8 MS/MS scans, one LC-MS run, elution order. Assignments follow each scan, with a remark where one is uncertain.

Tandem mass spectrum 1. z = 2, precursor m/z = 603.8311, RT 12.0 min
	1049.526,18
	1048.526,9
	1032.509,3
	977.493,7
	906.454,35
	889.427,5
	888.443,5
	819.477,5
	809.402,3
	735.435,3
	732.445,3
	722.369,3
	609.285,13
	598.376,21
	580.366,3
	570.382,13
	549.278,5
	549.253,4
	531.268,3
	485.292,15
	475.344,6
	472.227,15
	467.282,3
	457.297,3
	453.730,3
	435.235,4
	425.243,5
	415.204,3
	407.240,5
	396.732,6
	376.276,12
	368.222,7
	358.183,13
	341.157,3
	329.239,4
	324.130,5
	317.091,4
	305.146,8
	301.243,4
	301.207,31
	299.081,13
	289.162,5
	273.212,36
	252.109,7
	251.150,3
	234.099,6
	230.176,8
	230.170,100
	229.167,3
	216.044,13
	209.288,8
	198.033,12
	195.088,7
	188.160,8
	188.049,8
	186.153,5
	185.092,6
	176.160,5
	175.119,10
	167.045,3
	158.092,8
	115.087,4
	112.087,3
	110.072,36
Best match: [TMT6plex]-APSIHGGS[Dehydrated]GGR, 90%
Neutral mass: 1205.648 Da; Order taken from the database: none
Ions assigned:
	1049.526,18 "?"
	1048.526,9 "?"
	1032.509,3 "?"
	977.493,7 "?"
	906.454,35 "y10"
	889.427,5 "y10-17"
	888.443,5 "y10-18"
	819.477,5 "?"
	809.402,3 "y9"
	735.435,3 "b5"
	732.445,3 "?"
	722.369,3 "y8"
	609.285,13 "y7"
	598.376,21 "b4"
	580.366,3 "b4-18"
	570.382,13 "a4"
	549.278,5 "internal-PSIHGG"
	549.253,4 "?"
	531.268,3 "?"
	485.292,15 "b3"
	475.344,6 "?"
	472.227,15 "y6"
	467.282,3 "b3-18"
	457.297,3 "a3"
	453.730,3 "y10^2"
	435.235,4 "internal-PSIH"
	425.243,5 "b7^2"
	415.204,3 "y5"
	407.240,5 "?"
	396.732,6 "b6^2"
	376.276,12 "?"
	368.222,7 "b5^2"
	358.183,13 "y4"
	341.157,3 "y4-17"
	329.239,4 "?"
	324.130,5 "?"
	317.091,4 "?"
	305.146,8 "y7^2"
	301.243,4 "?"
	301.207,31 "b1"
	299.081,13 "?"
	289.162,5 "y3"
	273.212,36 "a1"
	252.109,7 "internal-HGG"
	251.150,3 "internal-IH"
	234.099,6 "?"
	230.176,8 "?"
	230.170,100 "whole tag"
	229.167,3 "?"
	216.044,13 "?"
	209.288,8 "?"
	198.033,12 "?"
	195.088,7 "internal-HG"
	188.160,8 "?"
	188.049,8 "?"
	186.153,5 "?"
	185.092,6 "internal-PS"
	176.160,5 "?"
	175.119,10 "y1"
	167.045,3 "?"
	158.092,8 "y1-17"
	115.087,4 "?"
	112.087,3 "Imm-R-17"
	110.072,36 "Imm-H"

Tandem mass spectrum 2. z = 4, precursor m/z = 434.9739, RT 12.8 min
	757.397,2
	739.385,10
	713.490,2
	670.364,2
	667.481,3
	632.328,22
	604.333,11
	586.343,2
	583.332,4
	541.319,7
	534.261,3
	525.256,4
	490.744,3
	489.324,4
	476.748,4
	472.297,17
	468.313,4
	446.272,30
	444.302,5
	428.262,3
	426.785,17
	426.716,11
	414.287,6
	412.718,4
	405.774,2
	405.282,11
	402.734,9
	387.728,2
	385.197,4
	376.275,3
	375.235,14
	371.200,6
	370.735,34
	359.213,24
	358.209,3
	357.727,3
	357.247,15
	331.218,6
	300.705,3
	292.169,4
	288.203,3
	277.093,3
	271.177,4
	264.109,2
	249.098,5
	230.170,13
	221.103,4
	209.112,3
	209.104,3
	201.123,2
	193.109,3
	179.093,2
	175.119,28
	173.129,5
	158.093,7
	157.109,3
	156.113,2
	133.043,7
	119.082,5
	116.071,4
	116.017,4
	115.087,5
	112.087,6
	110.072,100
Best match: [TMT6plex]-ELC[Carbamidomethyl]HT[Dehydrated]QSSHASLR, 85%; alternatively something else, 15%
Neutral mass: 1735.866 Da; Order taken from the database: none
Ions assigned:
	757.397,2 "y7"
	739.385,10 "y7-18"
	713.490,2 "?"
	670.364,2 "y6"
	667.481,3 "?"
	632.328,22 "b3"
	604.333,11 "a3"
	586.343,2 "?"
	583.332,4 "y5"
	541.319,7 "?"
	534.261,3 "b7^2"
	525.256,4 "b7-18^2"
	490.744,3 "b6^2"
	489.324,4 "?"
	476.748,4 "?"
	472.297,17 "b2"
	468.313,4 "?"
	446.272,30 "y4"
	444.302,5 "a2"
	428.262,3 "y4-18"
	426.785,17 "?"
	426.716,11 "b5^2"
	414.287,6 "?"
	412.718,4 "?"
	405.774,2 "?"
	405.282,11 "?"
	402.734,9 "?"
	387.728,2 "?"
	385.197,4 "b4^2"
	376.275,3 "?"
	375.235,14 "y3"
	371.200,6 "?"
	370.735,34 "?"
	359.213,24 "b1"
	358.209,3 "y3-17"
	357.727,3 "?"
	357.247,15 "?"
	331.218,6 "a1"
	300.705,3 "?"
	292.169,4 "y5^2"
	288.203,3 "y2"
	277.093,3 "?"
	271.177,4 "y2-17"
	264.109,2 "?"
	249.098,5 "?"
	230.170,13 "whole tag"
	221.103,4 "internal-HT[Dehydrated]"
	209.112,3 "?"
	209.104,3 "internal-HA"
	201.123,2 "internal-SL"
	193.109,3 "internal-HT[Dehydrated]-28"
	179.093,2 "?"
	175.119,28 "y1"
	173.129,5 "internal-SL-28"
	158.093,7 "y1-17"
	157.109,3 "y1-18"
	156.113,2 "?"
	133.043,7 "Imm-C(cam)"
	119.082,5 "?"
	116.071,4 "?"
	116.017,4 "?"
	115.087,5 "?"
	112.087,6 "Imm-R-17"
	110.072,100 "Imm-H"

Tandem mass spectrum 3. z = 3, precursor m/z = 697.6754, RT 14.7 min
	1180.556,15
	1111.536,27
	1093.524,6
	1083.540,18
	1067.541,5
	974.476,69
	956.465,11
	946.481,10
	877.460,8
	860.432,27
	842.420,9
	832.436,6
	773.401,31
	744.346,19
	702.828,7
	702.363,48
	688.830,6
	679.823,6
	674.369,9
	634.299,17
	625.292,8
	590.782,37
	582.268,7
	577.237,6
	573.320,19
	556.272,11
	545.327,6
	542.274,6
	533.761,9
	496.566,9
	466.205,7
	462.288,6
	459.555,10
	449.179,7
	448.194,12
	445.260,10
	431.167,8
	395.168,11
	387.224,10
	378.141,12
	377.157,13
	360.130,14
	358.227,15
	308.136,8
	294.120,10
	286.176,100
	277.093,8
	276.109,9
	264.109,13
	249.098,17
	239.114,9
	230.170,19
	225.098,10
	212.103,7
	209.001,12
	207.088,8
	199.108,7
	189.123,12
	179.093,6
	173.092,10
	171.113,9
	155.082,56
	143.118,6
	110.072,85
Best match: unidentified
Neutral mass: 2090.004 Da

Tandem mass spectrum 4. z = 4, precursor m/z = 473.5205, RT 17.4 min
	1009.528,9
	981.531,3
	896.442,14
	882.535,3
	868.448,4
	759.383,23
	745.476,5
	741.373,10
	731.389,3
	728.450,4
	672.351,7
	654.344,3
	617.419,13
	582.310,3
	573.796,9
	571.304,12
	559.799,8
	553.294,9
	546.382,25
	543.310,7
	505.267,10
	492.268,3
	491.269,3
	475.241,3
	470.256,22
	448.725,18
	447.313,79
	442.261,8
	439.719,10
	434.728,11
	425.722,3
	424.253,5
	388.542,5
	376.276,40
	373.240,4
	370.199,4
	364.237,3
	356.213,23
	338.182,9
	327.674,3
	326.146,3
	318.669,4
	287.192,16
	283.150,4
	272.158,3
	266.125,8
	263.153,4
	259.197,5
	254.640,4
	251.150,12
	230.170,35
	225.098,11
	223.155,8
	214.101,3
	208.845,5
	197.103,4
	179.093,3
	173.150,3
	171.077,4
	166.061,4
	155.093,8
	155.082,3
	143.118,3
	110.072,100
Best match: [TMT6plex]-GS[Dehydrated]NTTSHLHQAVAK[TMT6plex], 90%
Neutral mass: 1890.053 Da; Order taken from the database: none
Ions assigned:
	1009.528,9 "b8"
	981.531,3 "a8"
	896.442,14 "b7"
	882.535,3 "y6"
	868.448,4 "a7"
	759.383,23 "b6"
	745.476,5 "y5"
	741.373,10 "b6-18"
	731.389,3 "a6"
	728.450,4 "y5-17"
	672.351,7 "b5"
	654.344,3 "b5-18"
	617.419,13 "y4"
	582.310,3 "?"
	573.796,9 "b9^2"
	571.304,12 "b4"
	559.799,8 "?"
	553.294,9 "b4-18"
	546.382,25 "y3"
	543.310,7 "a4"
	505.267,10 "b8^2"
	492.268,3 "?"
	491.269,3 "?"
	475.241,3 "internal-SHLH"
	470.256,22 "b3"
	448.725,18 "b7^2"
	447.313,79 "y2"
	442.261,8 "a3"
	439.719,10 "b7-18^2"
	434.728,11 "?"
	425.722,3 "?"
	424.253,5 "?"
	388.542,5 "?"
	376.276,40 "y1"
	373.240,4 "y5^2"
	370.199,4 "?"
	364.237,3 "?"
	356.213,23 "b2"
	338.182,9 "internal-SHL"
	327.674,3 "?"
	326.146,3 "internal-TSH"
	318.669,4 "?"
	287.192,16 "b1"
	283.150,4 "?"
	272.158,3 "?"
	266.125,8 "internal-HQ"
	263.153,4 "?"
	259.197,5 "a1"
	254.640,4 "?"
	251.150,12 "internal-HL"
	230.170,35 "whole tag"
	225.098,11 "internal-SH"
	223.155,8 "internal-HL-28"
	214.101,3 "?"
	208.845,5 "?"
	197.103,4 "internal-SH-28"
	179.093,3 "?"
	173.150,3 "?"
	171.077,4 "?"
	166.061,4 "?"
	155.093,8 "?"
	155.082,3 "?"
	143.118,3 "?"
	110.072,100 "Imm-H"

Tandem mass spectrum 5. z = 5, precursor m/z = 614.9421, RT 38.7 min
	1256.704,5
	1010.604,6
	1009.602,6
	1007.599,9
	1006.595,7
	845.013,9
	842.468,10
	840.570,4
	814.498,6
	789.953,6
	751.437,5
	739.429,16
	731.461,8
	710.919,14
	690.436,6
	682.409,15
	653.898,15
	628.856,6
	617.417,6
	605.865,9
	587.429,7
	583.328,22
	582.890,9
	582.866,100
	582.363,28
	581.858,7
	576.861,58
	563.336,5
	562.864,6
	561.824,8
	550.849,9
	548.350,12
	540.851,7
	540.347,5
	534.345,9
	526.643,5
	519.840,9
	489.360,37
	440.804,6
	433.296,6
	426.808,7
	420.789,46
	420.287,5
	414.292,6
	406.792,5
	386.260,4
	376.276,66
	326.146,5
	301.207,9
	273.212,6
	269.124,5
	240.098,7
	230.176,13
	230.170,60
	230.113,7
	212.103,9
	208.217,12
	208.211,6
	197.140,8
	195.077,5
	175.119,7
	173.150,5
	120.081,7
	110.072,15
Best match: [TMT6plex]-GPVK[TMT6plex]PTGGPGGGGTQTQQQM[Oxidation]NQLK[TMT6plex] with an M+1 precursor, 98%
Neutral mass: 3069.674 Da (M+1 peak); Order taken from the database: G1-K4, P5-T6, P9-G10, Q15-M20
Ions assigned:
	1256.704,5 "?"
	1010.604,6 "?"
	1009.602,6 "?"
	1007.599,9 "?"
	1006.595,7 "?"
	845.013,9 "?"
	842.468,10 "?"
	840.570,4 "b4"
	814.498,6 "y5-64"
	789.953,6 "b14^2"
	751.437,5 "?"
	739.429,16 "b13^2"
	731.461,8 "y4"
	710.919,14 "b12^2"
	690.436,6 "?"
	682.409,15 "b11^2"
	653.898,15 "b10^2"
	628.856,6 "?"
	617.417,6 "y3"
	605.865,9 "?"
	587.429,7 "?"
	583.328,22 "?"
	582.890,9 "?"
	582.866,100 "?"
	582.363,28 "?"
	581.858,7 "?"
	576.861,58 "b8^2"
	563.336,5 "?"
	562.864,6 "?"
	561.824,8 "?"
	550.849,9 "?"
	548.350,12 "b7^2"
	540.851,7 "?"
	540.347,5 "?"
	534.345,9 "?"
	526.643,5 "?"
	519.840,9 "b6^2"
	489.360,37 "y2"
	440.804,6 "?"
	433.296,6 "?"
	426.808,7 "?"
	420.789,46 "b4^2"
	420.287,5 "?"
	414.292,6 "?"
	406.792,5 "?"
	386.260,4 "?"
	376.276,66 "y1"
	326.146,5 "internal-PGGGG"
	301.207,9 "?"
	273.212,6 "?"
	269.124,5 "internal-GGPG"
	240.098,7 "?"
	230.176,13 "?"
	230.170,60 "whole tag"
	230.113,7 "?"
	212.103,9 "internal-GGP"
	208.217,12 "?"
	208.211,6 "?"
	197.140,8 "?"
	195.077,5 "?"
	175.119,7 "?"
	173.150,5 "?"
	120.081,7 "?"
	110.072,15 "?"

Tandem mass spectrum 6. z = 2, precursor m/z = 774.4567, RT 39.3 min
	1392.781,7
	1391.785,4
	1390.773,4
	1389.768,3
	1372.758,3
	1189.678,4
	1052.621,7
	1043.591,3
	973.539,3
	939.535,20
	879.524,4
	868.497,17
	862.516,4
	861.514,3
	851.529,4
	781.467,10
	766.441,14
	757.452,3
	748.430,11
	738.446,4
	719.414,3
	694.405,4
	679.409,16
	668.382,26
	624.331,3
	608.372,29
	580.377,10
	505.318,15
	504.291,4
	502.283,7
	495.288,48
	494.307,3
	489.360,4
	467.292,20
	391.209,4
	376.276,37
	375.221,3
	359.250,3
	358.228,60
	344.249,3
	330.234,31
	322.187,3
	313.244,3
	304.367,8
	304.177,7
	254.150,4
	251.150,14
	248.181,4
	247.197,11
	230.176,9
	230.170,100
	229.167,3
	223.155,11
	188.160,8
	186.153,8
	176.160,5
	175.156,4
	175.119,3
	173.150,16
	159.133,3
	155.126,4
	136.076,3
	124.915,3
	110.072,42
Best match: [TMT6plex]-QHLASIYEK[TMT6plex] with an M+1 precursor, 99%
Neutral mass: 1546.899 Da (M+1 peak); Order taken from the database: none
Ions assigned:
	1392.781,7 "?"
	1391.785,4 "?"
	1390.773,4 "?"
	1389.768,3 "?"
	1372.758,3 "?"
	1189.678,4 "y8"
	1052.621,7 "y7"
	1043.591,3 "?"
	973.539,3 "?"
	939.535,20 "y6"
	879.524,4 "b6"
	868.497,17 "y5"
	862.516,4 "b6-18 M+1"
	861.514,3 "b6-18"
	851.529,4 "a6"
	781.467,10 "y4"
	766.441,14 "b5"
	757.452,3 "?"
	748.430,11 "b5-18"
	738.446,4 "a5"
	719.414,3 "?"
	694.405,4 "?"
	679.409,16 "b4"
	668.382,26 "y3"
	624.331,3 "?"
	608.372,29 "b3"
	580.377,10 "a3"
	505.318,15 "y2"
	504.291,4 "?"
	502.283,7 "?"
	495.288,48 "b2"
	494.307,3 "?"
	489.360,4 "?"
	467.292,20 "a2"
	391.209,4 "?"
	376.276,37 "y1"
	375.221,3 "?"
	359.250,3 "y1-17"
	358.228,60 "b1"
	344.249,3 "?"
	330.234,31 "a1"
	322.187,3 "internal-HLA"
	313.244,3 "?"
	304.367,8 "?"
	304.177,7 "?"
	254.150,4 "?"
	251.150,14 "internal-HL"
	248.181,4 "?"
	247.197,11 "?"
	230.176,9 "?"
	230.170,100 "whole tag"
	229.167,3 "?"
	223.155,11 "internal-HL-28"
	188.160,8 "?"
	186.153,8 "?"
	176.160,5 "?"
	175.156,4 "?"
	175.119,3 "?"
	173.150,16 "?"
	159.133,3 "?"
	155.126,4 "?"
	136.076,3 "Imm-Y"
	124.915,3 "?"
	110.072,42 "Imm-H"

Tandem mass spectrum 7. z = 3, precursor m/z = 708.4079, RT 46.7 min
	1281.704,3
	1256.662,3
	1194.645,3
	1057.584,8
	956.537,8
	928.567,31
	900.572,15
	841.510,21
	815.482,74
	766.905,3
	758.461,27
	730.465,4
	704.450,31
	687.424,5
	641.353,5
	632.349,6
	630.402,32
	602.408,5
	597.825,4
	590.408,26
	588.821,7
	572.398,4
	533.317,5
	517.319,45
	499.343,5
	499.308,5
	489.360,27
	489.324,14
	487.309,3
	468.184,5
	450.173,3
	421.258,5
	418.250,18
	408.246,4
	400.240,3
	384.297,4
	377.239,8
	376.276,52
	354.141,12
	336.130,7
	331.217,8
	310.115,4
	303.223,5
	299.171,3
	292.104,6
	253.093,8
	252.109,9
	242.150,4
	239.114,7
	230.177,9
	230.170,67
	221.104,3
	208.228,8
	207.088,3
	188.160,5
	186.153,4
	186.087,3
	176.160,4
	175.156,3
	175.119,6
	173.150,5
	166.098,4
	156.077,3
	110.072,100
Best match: [TMT6plex]-TSVIQGIHTDHNTLK[TMT6plex] with an M+1 precursor, 99%
Neutral mass: 2122.202 Da (M+1 peak); Order taken from the database: none
Ions assigned:
	1281.704,3 "b10"
	1256.662,3 "?"
	1194.645,3 "y8"
	1057.584,8 "y7"
	956.537,8 "y6"
	928.567,31 "b7"
	900.572,15 "a7"
	841.510,21 "y5"
	815.482,74 "b6"
	766.905,3 "b12^2"
	758.461,27 "b5"
	730.465,4 "a5"
	704.450,31 "y4"
	687.424,5 "y4-17"
	641.353,5 "b10^2"
	632.349,6 "b10-18^2"
	630.402,32 "b4"
	602.408,5 "a4"
	597.825,4 "y8^2"
	590.408,26 "y3"
	588.821,7 "y8-18^2"
	572.398,4 "y3-18"
	533.317,5 "b8^2"
	517.319,45 "b3"
	499.343,5 "?"
	499.308,5 "b3-18"
	489.360,27 "y2"
	489.324,14 "a3"
	487.309,3 "?"
	468.184,5 "internal-TDHN"
	450.173,3 "?"
	421.258,5 "y5^2"
	418.250,18 "b2"
	408.246,4 "?"
	400.240,3 "b2-18"
	384.297,4 "?"
	377.239,8 "?"
	376.276,52 "y1"
	354.141,12 "internal-HTD"
	336.130,7 "internal-HTD-18"
	331.217,8 "b1"
	310.115,4 "?"
	303.223,5 "a1"
	299.171,3 "internal-IQG"
	292.104,6 "?"
	253.093,8 "internal-DH"
	252.109,9 "internal-HN"
	242.150,4 "internal-IQ"
	239.114,7 "internal-HT"
	230.177,9 "?"
	230.170,67 "whole tag"
	221.104,3 "internal-HT-18"
	208.228,8 "?"
	207.088,3 "?"
	188.160,5 "?"
	186.153,4 "?"
	186.087,3 "internal-QG"
	176.160,4 "?"
	175.156,3 "?"
	175.119,6 "?"
	173.150,5 "?"
	166.098,4 "?"
	156.077,3 "?"
	110.072,100 "Imm-H"

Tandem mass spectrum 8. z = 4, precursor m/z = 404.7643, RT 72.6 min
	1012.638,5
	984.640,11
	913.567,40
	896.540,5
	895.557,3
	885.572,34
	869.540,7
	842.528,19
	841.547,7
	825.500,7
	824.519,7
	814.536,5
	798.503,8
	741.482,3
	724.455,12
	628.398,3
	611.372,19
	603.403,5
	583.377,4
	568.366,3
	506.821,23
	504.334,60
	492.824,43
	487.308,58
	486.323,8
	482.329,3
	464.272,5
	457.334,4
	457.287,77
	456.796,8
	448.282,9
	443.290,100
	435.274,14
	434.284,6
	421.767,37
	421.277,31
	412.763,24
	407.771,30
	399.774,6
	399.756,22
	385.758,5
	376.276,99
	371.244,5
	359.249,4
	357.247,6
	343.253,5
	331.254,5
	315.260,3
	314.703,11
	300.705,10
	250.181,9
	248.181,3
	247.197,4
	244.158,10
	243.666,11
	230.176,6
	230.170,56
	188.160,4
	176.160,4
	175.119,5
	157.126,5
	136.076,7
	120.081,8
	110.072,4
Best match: [TMT6plex]-IRELTAVVQK[TMT6plex] with an M+1 precursor, 99%
Neutral mass: 1615.028 Da (M+1 peak); Order taken from the database: none
Ions assigned:
	1012.638,5 "b7"
	984.640,11 "a7"
	913.567,40 "b6"
	896.540,5 "b6-17"
	895.557,3 "b6-18"
	885.572,34 "a6"
	869.540,7 "?"
	842.528,19 "b5"
	841.547,7 "?"
	825.500,7 "b5-17"
	824.519,7 "b5-18"
	814.536,5 "a5"
	798.503,8 "?"
	741.482,3 "b4"
	724.455,12 "b4-17"
	628.398,3 "b3"
	611.372,19 "b3-17"
	603.403,5 "y3"
	583.377,4 "?"
	568.366,3 "?"
	506.821,23 "b7^2"
	504.334,60 "y2"
	492.824,43 "?"
	487.308,58 "y2-17"
	486.323,8 "y2-18"
	482.329,3 "b2-17"
	464.272,5 "?"
	457.334,4 "?"
	457.287,77 "b6^2"
	456.796,8 "?"
	448.282,9 "b6-18^2"
	443.290,100 "?"
	435.274,14 "?"
	434.284,6 "?"
	421.767,37 "b5^2"
	421.277,31 "?"
	412.763,24 "b5-18^2"
	407.771,30 "?"
	399.774,6 "?"
	399.756,22 "?"
	385.758,5 "?"
	376.276,99 "y1"
	371.244,5 "b4^2"
	359.249,4 "y1-17"
	357.247,6 "?"
	343.253,5 "b1"
	331.254,5 "?"
	315.260,3 "a1"
	314.703,11 "b3^2"
	300.705,10 "?"
	250.181,9 "b2^2"
	248.181,3 "?"
	247.197,4 "?"
	244.158,10 "y2-17^2"
	243.666,11 "?"
	230.176,6 "?"
	230.170,56 "whole tag"
	188.160,4 "?"
	176.160,4 "?"
	175.119,5 "?"
	157.126,5 "?"
	136.076,7 "?"
	120.081,8 "?"
	110.072,4 "?"

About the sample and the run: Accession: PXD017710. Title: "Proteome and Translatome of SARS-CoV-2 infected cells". Taxon: Homo sapiens. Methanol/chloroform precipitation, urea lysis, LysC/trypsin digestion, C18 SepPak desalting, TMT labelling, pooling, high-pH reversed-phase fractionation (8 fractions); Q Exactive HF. The protein sample was treated with trypsin for digestion. Instrument and fragmentation method: Q Exactive HF, HCD.